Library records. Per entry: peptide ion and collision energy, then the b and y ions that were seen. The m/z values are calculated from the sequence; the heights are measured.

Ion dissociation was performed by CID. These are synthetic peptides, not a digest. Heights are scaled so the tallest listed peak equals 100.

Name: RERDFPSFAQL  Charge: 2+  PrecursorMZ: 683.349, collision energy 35
809.419=100 <y(7)> / 557.279=48 <b(4)> / 617.802=23 <b(10)(2+)> / 662.351=15 <y(6)>
553.773=15 <b(9)(2+)> / 286.151=15 <b(2)> / 442.252=7 <b(3)> / 704.347=6 <b(5)>
1080.547=6 <y(9)> / 518.254=6 <b(8)(2+)> / 260.160=5 <y(2)> / 401.204=4 <b(6)(2+)>
478.266=3 <y(4)> / 1106.538=2 <b(9)> / 605.299=1 <y(10)(2+)> / 444.720=1 <b(7)(2+)>
801.400=1 <b(6)> / 331.198=1 <y(3)> / 1209.590=1 <y(10)> / 924.446=1 <y(8)>
565.298=1 <y(5)> / 1035.501=1 <b(8)> / 888.432=1 <b(7)>

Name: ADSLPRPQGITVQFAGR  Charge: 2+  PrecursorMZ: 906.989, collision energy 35
813.957=100 <y(15)(2+)> / 1173.637=10 <y(11)> / 713.899=4 <y(13)(2+)> / 770.441=2 <y(14)(2+)>
778.421=2 <y(7)> / 1363.733=2 <b(13)> / 640.341=1 <b(6)> / 1235.674=1 <b(12)>
948.526=1 <y(9)> / 1035.558=1 <b(10)> / 891.505=1 <y(8)> / 1638.860=1 <b(16)>
1136.606=1 <b(11)> / 587.322=1 <y(11)(2+)> / 578.305=1 <y(5)> / 871.471=1 <y(16)(2+)>
677.373=1 <y(6)> / 865.453=1 <b(8)> / 1581.838=1 <b(15)> / 1510.801=1 <b(14)>
450.246=1 <y(4)> / 568.807=1 <b(11)(2+)> / 755.904=1 <b(14)(2+)> / 1076.585=1 <y(10)>
433.230=1 <b(8)(2+)> / 737.394=1 <b(7)> / 303.178=1 <y(3)> / 461.741=1 <b(9)(2+)>
618.341=1 <b(12)(2+)> / 682.370=1 <b(13)(2+)> / 922.474=1 <b(9)> / 665.373=1 <y(12)(2+)>
1426.791=1 <y(13)> / 387.187=1 <b(4)> / 538.796=1 <y(10)(2+)> / 274.103=1 <b(3)>
484.240=1 <b(5)> / 518.283=1 <b(10)(2+)> / 446.256=1 <y(8)(2+)> / 1329.739=1 <y(12)>
1626.907=1 <y(15)> / 474.767=1 <y(9)(2+)>

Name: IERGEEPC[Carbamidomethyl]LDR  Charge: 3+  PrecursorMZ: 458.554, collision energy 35
330.660=100 <y(5)(2+)> / 714.342=39 <b(6)> / 357.674=26 <b(6)(2+)> / 660.313=25 <y(5)>
403.230=17 <y(3)> / 566.264=12 <y(9)(2+)> / 563.261=11 <y(4)> / 486.216=9 <b(8)(2+)>
406.201=9 <b(7)(2+)> / 630.786=6 <y(10)(2+)> / 290.146=5 <y(2)> / 585.299=5 <b(5)>
542.758=4 <b(9)(2+)> / 175.119=3 <y(1)> / 243.134=3 <b(2)> / 293.153=2 <b(5)(2+)>
600.272=2 <b(10)(2+)> / 399.235=1 <b(3)> / 395.182=1 <y(6)(2+)> / 488.214=1 <y(8)(2+)>
789.356=1 <y(6)> / 282.134=1 <y(4)(2+)> / 971.425=1 <b(8)> / 202.119=1 <y(3)(2+)>
811.394=1 <b(7)> / 200.121=1 <b(3)(2+)> / 459.703=1 <y(7)(2+)> / 456.257=1 <b(4)>
975.420=1 <y(8)>

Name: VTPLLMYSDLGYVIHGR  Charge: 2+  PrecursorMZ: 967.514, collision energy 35
867.456=100 <y(15)(2+)> / 801.437=27 <y(7)> / 1279.643=26 <y(11)> / 914.521=25 <y(8)>
1116.580=23 <y(10)> / 1410.683=22 <y(12)> / 1029.548=13 <y(9)> / 744.415=12 <y(6)>
482.283=11 <y(4)> / 581.352=11 <y(5)> / 818.448=10 <b(7)> / 369.199=9 <y(3)>
1133.591=7 <b(10)> / 1020.507=6 <b(9)> / 1702.887=6 <b(15)> / 1452.744=5 <b(13)>
917.980=5 <y(16)(2+)> / 655.385=5 <b(6)> / 762.387=5 <y(13)(2+)> / 1523.767=4 <y(13)>
524.344=4 <b(5)> / 1190.613=4 <b(11)> / 1353.676=4 <b(12)> / 905.480=4 <b(8)>
705.845=3 <y(12)(2+)> / 1565.828=3 <b(14)> / 411.260=2 <b(4)> / 1733.904=2 <y(15)>
1759.909=1 <b(16)> / 1636.852=1 <y(14)> / 640.325=1 <y(11)(2+)> / 515.277=1 <y(9)(2+)>
880.458=1 <b(16)(2+)> / 298.176=1 <b(3)>

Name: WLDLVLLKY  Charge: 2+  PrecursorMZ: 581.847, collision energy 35
863.524=100 <y(7)> / 853.518=81 <b(7)> / 981.613=45 <b(8)> / 536.344=33 <y(4)>
627.350=33 <b(5)> / 740.434=28 <b(6)> / 310.176=25 <y(2)> / 300.171=23 <b(2)>
635.413=20 <y(5)> / 491.310=18 <b(8)(2+)> / 423.260=17 <y(3)> / 182.081=16 <y(1)>
748.497=13 <y(6)> / 415.198=13 <b(3)> / 528.282=10 <b(4)> / 976.608=9 <y(8)>
318.210=1 <y(5)(2+)> / 488.808=1 <y(8)(2+)> / 374.752=1 <y(6)(2+)>

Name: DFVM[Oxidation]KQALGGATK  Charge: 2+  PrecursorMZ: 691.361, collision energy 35
633.847=100 <y(12)(2+)> / 560.313=35 <y(11)(2+)> / 745.420=33 <y(8)> / 873.515=31 <y(9)>
433.241=30 <y(5)> / 617.362=30 <y(7)> / 510.779=24 <y(10)(2+)> / 1020.551=24 <y(10)>
546.325=19 <y(6)> / 263.103=15 <b(2)> / 949.481=12 <b(8)> / 362.171=11 <b(3)>
637.301=11 <b(5)> / 509.206=11 <b(4)> / 618.308=9 <b(12)(2+)> / 765.360=8 <b(6)>
248.160=6 <y(2)> / 376.219=6 <y(4)> / 1134.561=5 <b(11)> / 836.397=5 <b(7)>
1235.609=5 <b(12)> / 1119.619=4 <y(11)> / 1006.503=4 <b(9)> / 567.784=3 <b(11)(2+)>
319.198=2 <y(3)> / 475.244=2 <b(8)(2+)> / 532.266=1 <b(10)(2+)> / 1063.524=1 <b(10)>
437.261=1 <y(9)(2+)> / 373.214=1 <y(8)(2+)> / 418.702=1 <b(7)(2+)> / 383.184=1 <b(6)(2+)>
1266.688=1 <y(12)>

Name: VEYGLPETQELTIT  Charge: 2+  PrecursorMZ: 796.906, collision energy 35
1031.526=100 <y(9)> / 562.287=62 <b(5)> / 788.383=27 <b(7)> / 1360.663=15 <b(12)>
1259.615=12 <b(11)> / 1201.631=8 <y(11)> / 1017.489=7 <b(9)> / 1146.531=5 <b(10)>
576.324=4 <y(5)> / 704.383=4 <y(6)> / 392.182=4 <b(3)> / 889.430=4 <b(8)>
334.197=3 <y(3)> / 449.203=2 <b(4)> / 659.340=1 <b(6)> / 805.430=1 <y(7)>
1144.610=1 <y(10)> / 447.281=1 <y(4)> / 233.150=1 <y(2)> / 934.473=1 <y(8)>
1473.747=1 <b(13)> / 229.118=1 <b(2)> / 1364.694=1 <y(12)>

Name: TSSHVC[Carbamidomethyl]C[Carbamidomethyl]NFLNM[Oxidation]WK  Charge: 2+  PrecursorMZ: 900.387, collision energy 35
1288.527=100 <y(9)> / 762.831=55 <y(11)(2+)> / 1206.503=46 <b(10)> / 854.423=46 <y(6)>
806.347=40 <y(12)(2+)> / 512.246=35 <b(5)> / 849.863=35 <y(13)(2+)> / 1093.419=34 <b(9)>
1387.596=32 <y(10)> / 827.334=28 <b(13)(2+)> / 1128.496=27 <y(8)> / 594.270=27 <y(4)>
413.178=25 <b(4)> / 734.294=24 <b(12)(2+)> / 707.354=20 <y(5)> / 672.277=18 <b(6)>
946.351=17 <b(8)> / 968.466=16 <y(7)> / 1653.661=15 <b(13)> / 832.308=14 <b(7)>
547.213=13 <b(9)(2+)> / 1320.546=12 <b(11)> / 473.679=12 <b(8)(2+)> / 480.228=10 <y(3)>
416.657=9 <b(7)(2+)> / 644.767=9 <y(9)(2+)> / 1467.581=8 <b(12)> / 694.301=6 <y(10)(2+)>
333.192=4 <y(2)> / 276.119=4 <b(3)> / 1524.654=2 <y(11)> / 1611.687=1 <y(12)>